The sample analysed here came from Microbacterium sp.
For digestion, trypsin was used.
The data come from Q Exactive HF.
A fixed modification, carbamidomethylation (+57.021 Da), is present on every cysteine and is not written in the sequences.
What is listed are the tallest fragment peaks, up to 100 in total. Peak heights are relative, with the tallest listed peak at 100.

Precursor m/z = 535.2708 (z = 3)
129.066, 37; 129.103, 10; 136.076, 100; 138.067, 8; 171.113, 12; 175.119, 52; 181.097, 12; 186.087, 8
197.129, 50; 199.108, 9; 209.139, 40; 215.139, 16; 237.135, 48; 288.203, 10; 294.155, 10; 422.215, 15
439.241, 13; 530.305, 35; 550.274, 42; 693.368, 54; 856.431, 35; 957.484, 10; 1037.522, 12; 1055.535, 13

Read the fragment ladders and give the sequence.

Taking the precursor at m/z 535.2708 with its charge of 3+, we get a neutral mass of 1602.791 Da.

y series | from C-terminus | start H2O + H+ (19.018):
y1 175.119: +156.101 = R
y2 288.203: +113.084 = L/I
y4 530.305: +242.102 = perhaps N + Q (order unknown)
y5 693.368: +163.063 = Y
y6 856.431: +163.063 = Y
y7 957.484: +101.053 = T
Difference between MH+ and the last y ion: 646.31 = an unread stretch

Take a proton (1.007) as the start and read the b series from the N-terminus:
b2 237.135: +236.128 = perhaps H + V (order unknown)
b3 294.155: +57.020 = G
b4 422.215: +128.060 = Q
b5 550.274: +128.059 = Q

The complement of y 957.484 lies 97.05 from b 550.274: P

What the steps support is (236.128 Da)GQQPTYY(242.102 Da)LR; they leave the rest open. Each L may be isoleucine.

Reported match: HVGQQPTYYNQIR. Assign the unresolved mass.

236.128: HV, 236.127 by calculation
242.102: NQ, 242.102 by calculation
Total: 1602.790 Da calculated, 1602.791 Da from the precursor.

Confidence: confident
Assignments: 136.08 (immonium Y), 171.11 (int. PT-CO), 175.12 (y1), 181.10 (int. PT-H2O), 186.09 (int. GQ), 199.11 (int. PT), 209.14 (a2), 237.14 (b2), 288.20 (y2), 294.16 (b3), 422.22 (b4), 530.31 (y4), 550.27 (b5), 693.37 (y5), 856.43 (y6), 957.48 (y7)